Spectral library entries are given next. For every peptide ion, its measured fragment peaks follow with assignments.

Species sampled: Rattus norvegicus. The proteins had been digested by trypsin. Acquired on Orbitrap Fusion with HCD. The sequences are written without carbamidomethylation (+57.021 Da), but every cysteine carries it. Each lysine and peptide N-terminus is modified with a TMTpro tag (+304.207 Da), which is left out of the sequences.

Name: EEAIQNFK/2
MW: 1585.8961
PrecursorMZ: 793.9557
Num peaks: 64
173.498 20
175.119 6
179.170 9
227.103 7
229.167 6
230.170 80
232.177 14
233.180 26
242.150 8 IQ internal
248.194 6
305.215 48 intact tag
355.162 7
369.217 6
388.288 18
404.283 6
406.262 19 a1
421.309 8
433.273 16
434.257 53 b1
451.320 79 y1
465.245 42
468.277 14
522.357 26
535.305 8 a2
536.318 9
563.300 66 b2
564.313 41
597.321 15
598.388 46 y2
606.342 15 a3
634.337 100 b3
635.441 14
663.382 41
710.404 14
712.431 47 y3
719.426 11 a4
745.937 17
747.421 61 b4
764.448 9
785.443 17 parent-17^2
822.481 7 y4-18
823.465 17 y4-17
838.462 8
840.490 39 y4
847.484 9 a5
861.462 7
875.479 34 b5
952.509 9
953.573 20 y5
961.529 7 a6
983.530 7
989.522 26 b6
1023.541 12
1024.611 14 y6
1136.590 14 b7
1153.652 9 y7
1282.696 10
1357.738 10
1413.760 11
1425.770 20
1426.768 35
1429.776 26
1430.780 32
1431.784 32
Certainty: near certain, 99%

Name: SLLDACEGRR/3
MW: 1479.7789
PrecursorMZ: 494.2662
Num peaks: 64
136.076 25
158.092 6 y1-17
173.129 4
173.499 6
175.119 60 y1
194.624 20 y3^2
201.123 5 LD-28 internal
229.118 4 LD internal
230.170 5
232.075 5 AC internal
232.140 9
237.123 5
239.114 22
259.146 5 y4^2
290.080 4 CE internal
305.214 10 intact tag
328.209 5
329.175 8
330.647 7 y5-17^2
339.161 7 y5^2
371.215 17 y3-17
374.236 6
374.679 100 y6^2
376.288 6
388.241 9 y3
392.246 43 b1
404.283 23
432.193 6 y7^2
457.251 4
459.198 9
463.283 13
477.335 8 a2
487.320 6 b2-18
488.735 5 y8^2
500.257 15 y4-17
505.330 48 b2
517.284 4 y4
545.277 4 y9^2
567.346 9
574.240 7
592.250 14
618.414 10 b3
622.261 4
651.818 4
652.316 7
657.342 4
660.287 15 y5-17
660.828 18
662.838 12
663.337 13
677.314 4 y5
688.319 7
696.389 6
706.329 4
707.278 5
731.325 20 y6-17
733.441 23 b4
748.351 9 y6
803.346 7
804.477 4 b5
846.352 19 y7-17
959.436 9 y8-17
1072.517 4 y9-17
1073.522 4 y9-17 isotope
Certainty: near certain, 99%

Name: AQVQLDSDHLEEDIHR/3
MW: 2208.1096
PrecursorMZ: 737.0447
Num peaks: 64
156.077 5
158.092 7 y1-17
175.119 78 y1
183.113 5
197.128 5
200.103 4
223.155 13 HL-28 internal
225.098 6 DH-28 internal
228.134 10 QV internal
230.170 10
233.180 6
251.150 18 HL internal
252.146 11
252.659 10
253.093 8 DH internal
279.682 5
295.151 11 y2-17
302.193 10
305.215 11 intact tag
312.178 20 y2
322.115 6 SDH-18 internal
339.166 5
340.125 13 SDH internal
348.257 7 a1
366.222 5
376.252 43 b1
393.278 10
408.235 5 y3-17
425.262 77 y3
476.315 7 a2
504.310 100 b2
523.262 4 y4-17
524.762 15 y8^2
540.289 21 y4
548.373 4
568.236 5
575.384 11 a3
603.379 54 b3
620.405 5
624.262 8
625.792 5 y10^2
635.839 13
649.837 10 b9^2
650.338 13 b9^2 isotope
669.332 23 y5
703.442 4 a4
706.881 5
731.375 4 parent-17^3
731.437 35 b4
780.363 8 y6-18
798.374 51 y6
844.521 6 b5
892.935 8 b13^2
893.437 14 b13^2 isotope
911.458 44 y7
959.548 11 b6
1048.517 27 y8
1161.607 22 b8
1163.543 5 y9
1250.576 12 y10
1365.604 11 y11
1366.605 11 y11 isotope
1478.688 7 y12
1479.688 8 y12 isotope
Certainty: near certain, 99%

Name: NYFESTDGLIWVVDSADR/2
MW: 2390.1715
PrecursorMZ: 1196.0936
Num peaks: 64
120.081 3 imm(F)
158.092 7 y1-17
159.092 11 imm(W)
173.499 16
175.119 66 y1
179.170 2
230.170 14
232.177 3
233.180 6
256.093 3 TDG-18 internal
258.160 3 WV-28 internal
273.119 8 y2-17
274.103 4 TDG internal
286.155 3 WV internal
290.146 6 y2
300.170 4 IW internal
305.215 15 intact tag
322.241 3
344.156 3 y3-17
361.183 6 y3
391.263 11 a1
418.299 3
419.258 56 b1
420.241 4
430.204 3 y4-18
431.189 5 y4-17
448.215 100 y4
451.320 7
470.276 3 GLIW internal
531.383 4
546.216 3 y5-17
554.326 15 a2
563.242 15 y5
582.321 26 b2
610.283 2
630.451 2
631.454 2
662.310 14 y6
666.325 2
701.395 7 a3
729.389 16 b3
761.379 10 y7
858.431 17 b4
945.462 4 b5
947.459 17 y8
1046.515 3 b6
1060.542 8 y9
1161.538 12 b7
1173.627 2 y10
1174.627 3 y10 isotope
1187.588 5 parent-17^2
1218.561 10 b8
1230.646 30 y11
1231.650 42 y11 isotope
1304.651 5
1331.642 8 b9
1332.648 8 b9 isotope
1345.674 3 y12
1346.676 4 y12 isotope
1444.728 5 b10
1533.754 4 y14
1534.756 8 y14 isotope
1663.801 5
1810.875 5
Certainty: near certain, 99%

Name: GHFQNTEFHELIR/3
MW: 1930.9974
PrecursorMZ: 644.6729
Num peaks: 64
120.081 71 imm(F)
165.102 8
173.500 14
175.119 44 y1
177.112 5
230.170 14
232.177 5
236.154 45
243.109 5 QN internal
250.151 53 b2^2
257.140 4 HF-28 internal
267.109 8 HE internal
276.134 7 FQ internal
276.216 4
285.135 14 HF internal
288.203 9 y2
305.215 18 intact tag
309.688 12
322.241 7
323.225 9
323.685 12 b3^2
332.199 23
334.198 15 y5^2
362.182 5
362.236 47 b1
373.717 10
376.252 5
387.715 27 b4^2
388.288 5
401.287 21 y3
414.177 10 EFH internal
422.226 5
430.739 8
444.736 17 b5^2
451.320 23
471.300 32 a2
473.247 5
477.741 5
482.309 13
486.255 11 b6-18^2
495.260 6 b6^2
499.295 100 b2
530.330 22 y4
543.220 5 EFHE internal
552.368 7
559.781 10 b7^2
566.347 8
587.833 7
618.368 20 a3
635.861 7
646.363 23 b3
667.389 30 y5
693.356 5
757.851 4 b10-17^2
774.422 7 b4
814.457 37 y6
943.500 25 y7
1044.546 15 y8
1141.565 9 y9-17
1158.590 28 y9
1265.624 5 b8
1269.623 8 y10-17
1286.646 11 y10
1433.715 6 y11
Certainty: near certain, 99%